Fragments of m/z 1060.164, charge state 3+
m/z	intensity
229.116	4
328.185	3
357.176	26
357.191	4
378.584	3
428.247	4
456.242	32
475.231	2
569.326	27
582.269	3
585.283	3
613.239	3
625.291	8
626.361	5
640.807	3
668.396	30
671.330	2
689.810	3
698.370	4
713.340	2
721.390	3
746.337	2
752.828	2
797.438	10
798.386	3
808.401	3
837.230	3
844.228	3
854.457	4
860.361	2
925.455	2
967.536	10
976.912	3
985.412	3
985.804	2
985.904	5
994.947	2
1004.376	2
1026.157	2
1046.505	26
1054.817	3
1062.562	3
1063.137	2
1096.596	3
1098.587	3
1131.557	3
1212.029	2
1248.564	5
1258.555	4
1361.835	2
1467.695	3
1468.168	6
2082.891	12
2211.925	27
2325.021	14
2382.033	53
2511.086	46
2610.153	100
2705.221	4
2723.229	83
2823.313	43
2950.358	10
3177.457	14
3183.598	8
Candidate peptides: {"DLQVIVEGLELNC(cam)GFDQSDPC(cam)YTALGHK": 0.99}
Mods: carbamidomethylation on C13 and carbamidomethylation on C21
Formula: C137H212N36O47S2
Calculated monoisotopic mass: 3177.4747 Da
Bond coverage: 14 of 27
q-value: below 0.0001
Order taken from the database: D1-L2, N12-Q17, S18-D19, C21-Y22, T23-K28
Ion assignments: 626.361: y6, 475.231: y8++, 1046.505: y9, 1248.564: y11, 985.412: y17++, 2082.891: y18, 2211.925: y19, 2325.021: y20, 2382.033: y21, 2511.086: y22, 2610.153: y23, 2723.229: y24, 2950.358: y26, 229.116: b2, 357.176: b3, 456.242: b4, 569.326: b5, 668.396: b6, 797.438: b7, 854.457: b8, 967.536: b9, 2705.221: y24-H2O, 428.247: a4

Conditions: The digesting enzyme was trypsin. Measurements were performed with timsTOF Pro as the instrument.